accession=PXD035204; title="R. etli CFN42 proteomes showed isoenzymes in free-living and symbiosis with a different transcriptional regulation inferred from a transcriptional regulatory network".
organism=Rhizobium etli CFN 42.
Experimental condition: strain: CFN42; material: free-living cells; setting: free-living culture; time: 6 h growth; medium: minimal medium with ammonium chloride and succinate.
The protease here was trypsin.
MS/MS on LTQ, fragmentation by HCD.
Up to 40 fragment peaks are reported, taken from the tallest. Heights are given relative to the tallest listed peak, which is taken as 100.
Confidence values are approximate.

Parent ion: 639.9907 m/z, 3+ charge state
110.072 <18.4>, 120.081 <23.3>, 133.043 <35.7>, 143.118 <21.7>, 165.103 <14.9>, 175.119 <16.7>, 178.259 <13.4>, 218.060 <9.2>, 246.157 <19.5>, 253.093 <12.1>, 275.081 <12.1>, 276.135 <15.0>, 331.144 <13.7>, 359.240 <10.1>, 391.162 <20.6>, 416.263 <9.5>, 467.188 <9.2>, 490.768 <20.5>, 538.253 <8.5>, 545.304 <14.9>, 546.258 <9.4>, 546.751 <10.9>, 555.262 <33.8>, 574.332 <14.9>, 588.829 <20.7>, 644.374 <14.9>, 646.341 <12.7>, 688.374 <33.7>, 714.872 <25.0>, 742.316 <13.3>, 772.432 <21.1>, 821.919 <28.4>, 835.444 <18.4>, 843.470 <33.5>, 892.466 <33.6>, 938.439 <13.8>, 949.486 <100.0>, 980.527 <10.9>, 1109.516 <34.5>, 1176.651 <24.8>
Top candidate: FQDVHDPVHAQVEGALR
Confidence in the match: 0.99
PTMs: none; Chemical formula: C84H128N26O26; Monoisotopic mass: 1916.9493 Da; Error: +0.5 ppm; Matched intensity: 48%; Protein's organism: Rhizobium etli; Observed mass: 1916.950 Da
Fragment assignments: y(1) (175.119), y(3) (359.240), y(4) (416.263), y(5) (545.304), y(6) (644.374), y(7) (772.432), y(8) (843.470), y(9) (980.527), y(9)^2+ (490.768), y(11) (1176.651), y(11)^2+ (588.829), y(12)^2+ (646.341), y(13)^2+ (714.872), y(15)^2+ (821.919), b(2) (276.135), b(3) (391.162), b(6) (742.316), b(8) (938.439), b(9)^2+ (538.253), HD internal (253.093), DVHD internal (467.188), Imm-H (110.072), Imm-F (120.081)
Likely co-fragmented peptide: GLC[Carbamidomethyl]GGFNSQIAR (2+, m/z 640.32): y(2) (246.157), b(3) (331.144), y(5) (574.332), y(6) (688.374), y(7) (835.444), y(8) (892.466), y(9) (949.486), y(10) (1109.516)